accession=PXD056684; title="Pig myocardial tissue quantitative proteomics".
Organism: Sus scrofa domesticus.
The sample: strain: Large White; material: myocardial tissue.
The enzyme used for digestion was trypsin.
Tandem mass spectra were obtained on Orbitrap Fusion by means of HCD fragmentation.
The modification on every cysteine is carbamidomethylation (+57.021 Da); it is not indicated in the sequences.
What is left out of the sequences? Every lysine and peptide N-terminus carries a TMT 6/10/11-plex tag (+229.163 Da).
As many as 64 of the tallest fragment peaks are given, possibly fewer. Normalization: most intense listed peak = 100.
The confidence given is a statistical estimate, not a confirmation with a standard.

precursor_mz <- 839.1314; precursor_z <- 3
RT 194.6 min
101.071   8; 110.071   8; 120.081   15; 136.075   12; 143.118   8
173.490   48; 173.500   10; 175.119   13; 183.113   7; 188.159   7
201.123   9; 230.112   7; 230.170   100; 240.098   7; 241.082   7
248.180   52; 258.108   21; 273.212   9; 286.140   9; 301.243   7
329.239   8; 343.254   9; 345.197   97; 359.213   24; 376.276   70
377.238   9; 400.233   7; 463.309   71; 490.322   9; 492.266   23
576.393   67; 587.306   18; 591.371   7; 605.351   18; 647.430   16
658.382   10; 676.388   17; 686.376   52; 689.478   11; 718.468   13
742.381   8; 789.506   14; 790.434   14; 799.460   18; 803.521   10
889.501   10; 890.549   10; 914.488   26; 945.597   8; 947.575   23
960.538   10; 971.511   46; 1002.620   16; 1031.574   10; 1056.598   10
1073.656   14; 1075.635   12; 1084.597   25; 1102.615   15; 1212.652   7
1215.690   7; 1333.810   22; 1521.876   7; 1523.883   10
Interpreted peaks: 101.07 [immonium Q], 230.17 [cleaved tag], 286.14 [int. IN[Deamidated]G], 359.21 [b1+], 376.28 [y1+], 463.31 [y2+], 576.39 [y3+], 587.31 [b3+], 658.38 [a4+], 686.38 [b4+], 689.48 [y4+], 799.46 [b5+], 803.52 [y5+], 890.55 [y6+], 914.49 [b6+], 947.58 [y7+], 971.51 [b7+], 1056.60 [a8+], 1075.64 [y8+], 1084.60 [b8+], 1212.65 [b9+]
Top candidate: EPMVIN[Deamidated]GIQEVQGSNILSK 0.99
Modifications: deamidation on N6; Elemental formula: C104[13C]8H189N25[15N]2O35S; Mass error: -1.8 ppm; Intensity explained: 49%; Bond coverage: 16 of 18; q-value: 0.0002; Observed mass: 2514.372 Da; Residues whose order the peaks leave open: P2-M3, E10-V11